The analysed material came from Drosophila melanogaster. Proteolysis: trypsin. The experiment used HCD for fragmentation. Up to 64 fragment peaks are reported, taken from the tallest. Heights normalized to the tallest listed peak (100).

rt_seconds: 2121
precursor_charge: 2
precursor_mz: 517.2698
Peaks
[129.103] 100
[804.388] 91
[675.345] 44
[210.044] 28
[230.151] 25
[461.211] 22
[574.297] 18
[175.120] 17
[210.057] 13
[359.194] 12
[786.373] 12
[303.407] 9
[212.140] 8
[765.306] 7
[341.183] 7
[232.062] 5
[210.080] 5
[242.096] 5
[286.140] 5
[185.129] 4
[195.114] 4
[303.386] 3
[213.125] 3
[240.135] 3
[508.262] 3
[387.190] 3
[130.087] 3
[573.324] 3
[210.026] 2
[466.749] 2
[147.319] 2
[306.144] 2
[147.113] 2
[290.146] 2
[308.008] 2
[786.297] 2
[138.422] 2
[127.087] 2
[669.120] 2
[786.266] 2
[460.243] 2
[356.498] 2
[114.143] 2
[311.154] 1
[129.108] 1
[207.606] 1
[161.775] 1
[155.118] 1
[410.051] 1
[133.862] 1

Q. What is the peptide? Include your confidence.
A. TKETIGNDR
Confidence: 0.99

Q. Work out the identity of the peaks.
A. 175.120: y1, 290.146: y2, 461.211: y4, 574.297: y5, 675.345: y6, 804.388: y7, 466.749: y8 2+, 230.151: b2, 359.194: b3, 460.243: b4, 573.324: b5, 786.373: y7-H2O, 212.140: b2-H2O, 213.125: b2-NH3, 341.183: b3-H2O, 508.262: precursor-H2O 2+